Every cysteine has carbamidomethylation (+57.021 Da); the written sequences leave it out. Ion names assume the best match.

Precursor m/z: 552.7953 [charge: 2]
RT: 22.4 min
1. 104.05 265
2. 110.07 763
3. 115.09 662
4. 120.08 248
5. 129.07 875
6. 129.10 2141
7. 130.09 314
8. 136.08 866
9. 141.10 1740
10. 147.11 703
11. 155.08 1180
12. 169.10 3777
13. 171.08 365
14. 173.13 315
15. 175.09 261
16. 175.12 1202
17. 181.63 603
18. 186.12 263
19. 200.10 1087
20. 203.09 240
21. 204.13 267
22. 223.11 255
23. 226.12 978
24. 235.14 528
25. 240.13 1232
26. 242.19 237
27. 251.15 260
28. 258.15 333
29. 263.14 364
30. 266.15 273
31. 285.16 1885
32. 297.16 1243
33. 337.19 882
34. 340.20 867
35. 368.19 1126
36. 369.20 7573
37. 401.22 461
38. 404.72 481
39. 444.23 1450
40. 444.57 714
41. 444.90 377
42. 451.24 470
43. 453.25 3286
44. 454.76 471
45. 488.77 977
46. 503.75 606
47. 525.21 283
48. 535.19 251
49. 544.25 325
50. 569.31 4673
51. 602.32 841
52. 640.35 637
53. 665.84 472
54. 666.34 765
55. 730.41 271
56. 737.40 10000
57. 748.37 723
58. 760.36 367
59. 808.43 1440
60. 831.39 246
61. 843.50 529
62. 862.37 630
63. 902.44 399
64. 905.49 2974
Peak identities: 175.12 [y1]; 401.22 [y3]; 569.31 [y5]; 640.35 [y6]; 737.40 [y7]; 369.20 [y7++]; 808.43 [y8]; 404.72 [y8++]; 905.49 [y9]; 453.25 [y9++]; 488.77 [y10++]; 129.07 [b2]; 200.10 [b3]; 297.16 [b4]; 368.19 [b5]; 340.20 [a5]; 141.10 [int. AP-CO]; 169.10 [int. AP]; 240.13 [int. AAP]; 266.15 [int. PAP]; 337.19 [int. APAP]
Possible sequences:
1. GAAPAPAPAPER [0.99]
Modifications: none
Molecular formula: C48H77N15O15
Calculated monoisotopic mass: 1103.5724 Da
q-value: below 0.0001
Residues whose order the peaks leave open: G1-A2, P8-A9, P10-E11

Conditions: Source species: Cricetulus griseus. Experimental condition: strain: CHO-K1GS (non-antibody producing); material: cell pellet; medium: CD FortiCHO with 4 mM L-glutamine; treatment: cycloheximide before harvest; dose: 100 µg/ml for 5 min; time: 96 h (exponential phase). Enzyme: trypsin. Acquisition details: instrument Orbitrap Eclipse, fragmentation HCD.